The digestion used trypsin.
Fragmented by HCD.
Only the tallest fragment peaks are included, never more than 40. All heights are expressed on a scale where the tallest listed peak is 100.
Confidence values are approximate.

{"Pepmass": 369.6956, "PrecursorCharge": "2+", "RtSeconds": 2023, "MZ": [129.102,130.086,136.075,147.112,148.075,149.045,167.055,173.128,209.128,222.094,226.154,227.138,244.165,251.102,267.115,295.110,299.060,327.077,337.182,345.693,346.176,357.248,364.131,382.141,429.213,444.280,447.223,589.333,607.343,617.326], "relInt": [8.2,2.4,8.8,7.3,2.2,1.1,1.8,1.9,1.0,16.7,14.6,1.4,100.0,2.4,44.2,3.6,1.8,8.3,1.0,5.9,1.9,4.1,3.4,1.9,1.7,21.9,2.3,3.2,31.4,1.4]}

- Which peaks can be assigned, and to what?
  y2	244.165
a2	267.115
y5	607.343
y4	444.280
y2-H2O	226.154
imm. Y	136.075
y1-H2O	129.102
y1	147.112
y3	357.248
b2	295.110
b3-H2O	364.131
y5-H2O	589.333
y1-NH3	130.086
int YS	251.102
b3	382.141
y2-NH3	227.138

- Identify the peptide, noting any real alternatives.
  MYSIPK (99%)